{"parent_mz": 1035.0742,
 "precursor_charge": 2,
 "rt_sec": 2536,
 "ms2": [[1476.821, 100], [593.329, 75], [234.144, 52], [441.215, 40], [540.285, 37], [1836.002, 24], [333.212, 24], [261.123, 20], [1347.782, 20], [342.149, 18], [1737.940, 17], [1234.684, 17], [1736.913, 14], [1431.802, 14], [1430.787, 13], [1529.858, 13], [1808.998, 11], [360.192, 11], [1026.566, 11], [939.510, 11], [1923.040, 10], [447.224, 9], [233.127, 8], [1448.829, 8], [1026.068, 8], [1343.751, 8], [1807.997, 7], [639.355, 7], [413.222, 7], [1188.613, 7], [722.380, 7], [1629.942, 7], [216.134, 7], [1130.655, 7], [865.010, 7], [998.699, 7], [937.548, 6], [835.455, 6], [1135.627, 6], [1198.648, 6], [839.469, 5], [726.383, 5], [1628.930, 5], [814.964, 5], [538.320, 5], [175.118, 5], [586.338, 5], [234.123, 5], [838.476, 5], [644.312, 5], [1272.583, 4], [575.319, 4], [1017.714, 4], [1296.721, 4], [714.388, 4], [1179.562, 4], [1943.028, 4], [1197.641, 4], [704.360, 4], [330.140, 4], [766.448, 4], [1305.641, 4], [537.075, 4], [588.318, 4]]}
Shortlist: {"C[Pyro-carbamidomethyl]VVVVVSGRPVVLEPYVSK": "70%"}
Neutral mass: 2068.134 Da
Peak annotations:
mz,ion
1476.82,b14
593.33,y5
234.14,y2
441.22,b4
540.29,b5
1836.00,b17
333.21,y3
261.12,internal PY
1347.78,b13
342.15,b3
1234.68,b12
1736.91,b16
1431.80,y13 isotope
1430.79,y13
1529.86,y14
360.19,internal PYV
1026.57,prec-NH3++
939.51,b9
1923.04,b18
447.22,internal PYVS
233.13,internal PY-CO
1448.83,a14
1026.07,prec-H2O++
1343.75,y12
639.36,b6
413.22,a4
722.38,y6
1629.94,y15 isotope
216.13,y2-H2O
1130.66,y10
835.46,y7
1135.63,b11
726.38,b7
1628.93,y15
814.96,y15++
538.32,internal PVVLE
575.32,y5-H2O
704.36,y6-H2O

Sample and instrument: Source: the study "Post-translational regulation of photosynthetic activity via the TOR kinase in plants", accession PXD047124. The specimen is from Nicotiana benthamiana. The sample: material: leaf. Proteins were proteolysed with trypsin. Instrument: Q Exactive, HCD.